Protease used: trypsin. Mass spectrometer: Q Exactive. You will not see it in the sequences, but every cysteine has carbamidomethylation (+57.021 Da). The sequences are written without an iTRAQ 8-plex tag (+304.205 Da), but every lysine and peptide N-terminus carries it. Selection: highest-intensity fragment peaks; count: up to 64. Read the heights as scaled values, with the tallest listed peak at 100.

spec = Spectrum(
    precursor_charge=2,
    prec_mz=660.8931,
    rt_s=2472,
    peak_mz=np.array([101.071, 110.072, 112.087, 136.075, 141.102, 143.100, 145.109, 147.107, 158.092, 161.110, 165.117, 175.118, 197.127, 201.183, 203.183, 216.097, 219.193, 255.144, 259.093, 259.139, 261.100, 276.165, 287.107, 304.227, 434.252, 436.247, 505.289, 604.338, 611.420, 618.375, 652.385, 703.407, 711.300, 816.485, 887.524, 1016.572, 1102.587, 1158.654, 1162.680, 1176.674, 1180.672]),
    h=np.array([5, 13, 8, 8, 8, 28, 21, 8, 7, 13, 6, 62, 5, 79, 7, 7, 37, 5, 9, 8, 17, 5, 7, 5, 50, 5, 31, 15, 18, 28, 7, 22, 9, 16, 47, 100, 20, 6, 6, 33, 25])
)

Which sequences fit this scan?
* EALVSQLTR	very strong, 99%

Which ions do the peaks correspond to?
immonium Q 101.07, immonium R-NH3 112.09, y1-NH3 158.09, y1 175.12, y2-NH3 259.14, y2 276.17, b1 434.25, b2 505.29, y5 604.34, b3 618.38, y6 703.41, y7 816.49, y8 887.52

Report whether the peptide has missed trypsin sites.
No missed cleavages.

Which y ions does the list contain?
y1, y2, y5, y6, y7 and y8.